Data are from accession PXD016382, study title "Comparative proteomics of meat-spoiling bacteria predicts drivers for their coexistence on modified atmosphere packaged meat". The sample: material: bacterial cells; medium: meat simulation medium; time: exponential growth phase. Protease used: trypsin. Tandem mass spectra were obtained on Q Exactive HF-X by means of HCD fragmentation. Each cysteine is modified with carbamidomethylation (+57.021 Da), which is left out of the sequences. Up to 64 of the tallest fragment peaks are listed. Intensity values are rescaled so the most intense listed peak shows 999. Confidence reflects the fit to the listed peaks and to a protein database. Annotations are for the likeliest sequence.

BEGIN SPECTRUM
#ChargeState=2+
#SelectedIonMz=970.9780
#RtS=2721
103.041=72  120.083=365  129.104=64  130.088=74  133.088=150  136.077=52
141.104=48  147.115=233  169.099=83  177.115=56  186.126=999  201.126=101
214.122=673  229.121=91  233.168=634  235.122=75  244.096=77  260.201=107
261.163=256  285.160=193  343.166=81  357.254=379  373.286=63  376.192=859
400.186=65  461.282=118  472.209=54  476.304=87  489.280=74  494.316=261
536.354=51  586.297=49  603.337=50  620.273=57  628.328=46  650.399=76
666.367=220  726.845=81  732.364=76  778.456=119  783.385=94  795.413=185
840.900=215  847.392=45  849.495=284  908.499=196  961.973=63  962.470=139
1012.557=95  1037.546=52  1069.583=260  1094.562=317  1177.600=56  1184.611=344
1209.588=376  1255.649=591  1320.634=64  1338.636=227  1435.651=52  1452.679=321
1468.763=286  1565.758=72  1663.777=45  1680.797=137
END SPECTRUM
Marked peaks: y1 (147.115); y2 (260.201); y3 (357.254); y4 (494.316); y6 (666.367); y7 (795.413); y8 (908.499); y9 (1037.546); y10 (1094.562); y11 (1209.588); y12 (1338.636); y13 (1452.679); y13(2+) (726.845); y14 (1565.758); y14(2+) (783.385); y15 (1680.797); y15(2+) (840.900); b2 (261.163); b3 (376.192); b4 (489.280); b6 (732.364); b7 (847.392); y1-18 (129.104); y1-17 (130.088); y4-18 (476.304); y12-18 (1320.634); y13-17 (1435.651); y15-17 (1663.777); b5-17 (586.297); a2 (233.168); a4 (461.282); precursor-18(2+) (961.973); precursor-17(2+) (962.470); internal-ID-28 (201.126); internal-ID (229.121); internal-HP (235.122); internal-NE (244.096); internal-DLN (343.166); internal-DLNE (472.209); F immonium (120.083)
Proposed sequence: FIDLNEDGEIEGDHPIK (confidence 99%)
Theoretical neutral mass: 1939.9163 Da; Precursor error: +12.9 ppm; Bonds covered: 14 of 16; Organism: Carnobacterium divergens; Residues the ladder does not order: F1-I2, G12-D13